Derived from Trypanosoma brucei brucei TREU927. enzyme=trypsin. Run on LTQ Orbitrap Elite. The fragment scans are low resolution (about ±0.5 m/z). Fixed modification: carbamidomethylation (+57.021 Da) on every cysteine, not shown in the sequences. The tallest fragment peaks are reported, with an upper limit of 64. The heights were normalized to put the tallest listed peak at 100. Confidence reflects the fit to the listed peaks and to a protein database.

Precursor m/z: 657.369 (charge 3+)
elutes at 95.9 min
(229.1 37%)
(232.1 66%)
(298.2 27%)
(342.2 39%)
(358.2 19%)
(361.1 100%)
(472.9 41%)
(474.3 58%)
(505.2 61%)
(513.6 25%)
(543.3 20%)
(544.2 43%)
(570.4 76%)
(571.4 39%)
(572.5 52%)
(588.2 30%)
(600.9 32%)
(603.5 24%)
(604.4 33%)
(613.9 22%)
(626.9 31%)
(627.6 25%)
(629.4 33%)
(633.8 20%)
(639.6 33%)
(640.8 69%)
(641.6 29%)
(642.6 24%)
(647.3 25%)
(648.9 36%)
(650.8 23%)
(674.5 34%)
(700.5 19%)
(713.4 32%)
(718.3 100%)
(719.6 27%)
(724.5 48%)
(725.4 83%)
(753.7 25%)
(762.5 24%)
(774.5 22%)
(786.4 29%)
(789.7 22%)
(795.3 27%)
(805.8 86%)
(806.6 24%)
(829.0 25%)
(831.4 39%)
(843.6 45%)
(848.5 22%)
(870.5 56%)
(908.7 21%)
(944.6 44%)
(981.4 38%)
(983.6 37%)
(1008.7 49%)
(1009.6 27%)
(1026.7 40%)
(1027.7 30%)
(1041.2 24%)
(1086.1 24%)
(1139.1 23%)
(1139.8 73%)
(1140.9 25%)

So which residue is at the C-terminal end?
Arginine (R)

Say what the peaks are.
{"y3": 361.1, "y6": 718.3, "b15^2+": 805.8, "b11^2+": 570.4, "b11": 1139.8, "y2": 232.1, "y4": 474.3, "y8": 944.6, "b10": 1026.7, "y7": 831.4, "b12^2+": 626.9, "b10 isotope": 1027.7, "b3": 298.2, "b11 isotope": 1140.9, "y5": 603.5}

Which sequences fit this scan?
AILVQDLSSVIIDELEGR
Confidence: strong, 90%
Competing matches: none

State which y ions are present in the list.
y2, y3, y4, y5, y6, y7 and y8.

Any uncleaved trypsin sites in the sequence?
No site was missed.